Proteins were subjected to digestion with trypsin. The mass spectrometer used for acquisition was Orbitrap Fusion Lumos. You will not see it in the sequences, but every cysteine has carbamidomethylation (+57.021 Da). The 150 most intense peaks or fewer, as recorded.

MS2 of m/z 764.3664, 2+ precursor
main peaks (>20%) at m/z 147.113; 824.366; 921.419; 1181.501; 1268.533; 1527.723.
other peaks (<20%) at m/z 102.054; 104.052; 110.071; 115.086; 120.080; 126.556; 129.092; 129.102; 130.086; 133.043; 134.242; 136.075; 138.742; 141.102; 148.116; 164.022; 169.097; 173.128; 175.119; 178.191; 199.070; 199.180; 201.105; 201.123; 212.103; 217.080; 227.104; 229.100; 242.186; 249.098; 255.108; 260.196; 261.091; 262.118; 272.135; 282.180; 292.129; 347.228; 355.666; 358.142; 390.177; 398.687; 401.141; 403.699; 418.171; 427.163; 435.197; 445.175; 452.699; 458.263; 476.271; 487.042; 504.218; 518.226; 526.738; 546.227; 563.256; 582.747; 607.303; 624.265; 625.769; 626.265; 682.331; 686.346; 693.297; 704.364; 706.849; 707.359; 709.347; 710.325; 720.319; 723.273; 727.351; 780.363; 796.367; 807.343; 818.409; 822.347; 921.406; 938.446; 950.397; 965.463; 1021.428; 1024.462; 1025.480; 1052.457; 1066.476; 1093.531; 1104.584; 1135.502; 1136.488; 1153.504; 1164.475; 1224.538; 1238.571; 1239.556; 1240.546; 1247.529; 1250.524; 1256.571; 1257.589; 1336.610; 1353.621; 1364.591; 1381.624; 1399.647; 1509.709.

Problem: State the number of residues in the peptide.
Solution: Number of residues: 12.

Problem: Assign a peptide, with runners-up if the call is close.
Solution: {"DRYQFNPMESIK": 0.99}

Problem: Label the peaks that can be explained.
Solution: y1 = 147.113, y2 = 260.196, y3 = 347.228, y4 = 476.271, y6 = 704.364, y7 = 818.409, y9 = 1093.531, y11^2+ = 706.849, b2 = 272.135, b3 = 435.197, b4 = 563.256, b5 = 710.325, b6 = 824.366, b7 = 921.419, b8 = 1052.457, b8^2+ = 526.738, b9 = 1181.501, b10 = 1268.533, b11 = 1381.624, y1-H2O = 129.102, y1-NH3 = 130.086, y2-H2O = 242.186, y4-H2O = 458.263, y6-H2O = 686.346, b2-NH3 = 255.108, b3-NH3 = 418.171, b4-NH3 = 546.227, b5-NH3 = 693.297, b6-NH3 = 807.343, b7-NH3^2+ = 452.699, b8-NH3^2+ = 518.226, b9-NH3 = 1164.475, b9-NH3^2+ = 582.747, b10-H2O = 1250.524, b10-H2O^2+ = 625.769, b11-NH3 = 1364.591, a5 = 682.331, a6 = 796.367, a8 = 1024.462, a9 = 1153.504, a10 = 1240.546, a11 = 1353.621, prec = 1527.723, int. SI-CO = 173.128, int. ES-H2O = 199.070, int. PM-CO = 201.105, int. SI = 201.123, int. NP = 212.103, int. ES = 217.080, int. PM = 229.100, int. ME = 261.091, int. FN = 262.118, int. YQ = 292.129, int. PME = 358.142, int. QFN = 390.177, int. PMES = 445.175, imm E = 102.054, imm M = 104.052, imm F = 120.080, imm Y = 136.075, y1 13C = 148.116, b10-H2O^2+ 13C = 626.265

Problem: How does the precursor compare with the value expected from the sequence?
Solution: The deviation from the calculated m/z of 764.3667 is -0.3 ppm.